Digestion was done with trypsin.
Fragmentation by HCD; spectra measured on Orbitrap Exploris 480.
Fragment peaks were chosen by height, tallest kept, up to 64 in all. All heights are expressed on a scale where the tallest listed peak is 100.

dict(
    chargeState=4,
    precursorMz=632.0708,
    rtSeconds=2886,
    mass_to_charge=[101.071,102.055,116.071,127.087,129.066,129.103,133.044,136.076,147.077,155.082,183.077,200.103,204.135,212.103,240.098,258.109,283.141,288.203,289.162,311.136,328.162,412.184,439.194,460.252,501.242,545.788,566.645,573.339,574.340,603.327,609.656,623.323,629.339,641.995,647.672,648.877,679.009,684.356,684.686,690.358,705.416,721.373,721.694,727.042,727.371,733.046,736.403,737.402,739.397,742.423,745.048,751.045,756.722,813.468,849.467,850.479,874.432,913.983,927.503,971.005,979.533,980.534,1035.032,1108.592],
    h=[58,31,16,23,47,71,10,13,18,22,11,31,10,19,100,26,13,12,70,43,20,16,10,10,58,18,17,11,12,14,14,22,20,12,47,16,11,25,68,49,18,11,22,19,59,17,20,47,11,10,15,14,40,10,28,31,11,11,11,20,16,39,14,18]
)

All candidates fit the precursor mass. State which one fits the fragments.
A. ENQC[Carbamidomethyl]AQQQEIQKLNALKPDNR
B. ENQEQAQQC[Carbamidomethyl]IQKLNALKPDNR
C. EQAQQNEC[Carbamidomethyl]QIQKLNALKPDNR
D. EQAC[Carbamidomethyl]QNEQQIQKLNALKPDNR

C; EQAQQNEC[Carbamidomethyl]QIQKLNALKPDNR. b and y ion matches: 8 for A, 10 for B, 19 for C and 11 for D.

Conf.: near certain
Fragment ions:
101.071,immonium Q
102.055,a1
133.044,immonium C(cam)
200.103,internal QA
240.098,b2-H2O
258.109,b2
289.162,y2
311.136,b3-H2O
328.162,internal QAQ
439.194,b4-H2O
501.242,y4
566.645,y14+++
609.656,y15+++
629.339,y5
647.672,y16+++
648.877,y11++
690.358,y17+++
705.416,y12++
733.046,y18+++
742.423,y6
756.722,y19+++
813.468,y7
849.467,y14++
913.983,y15++
927.503,y8
971.005,y16++
1035.032,y17++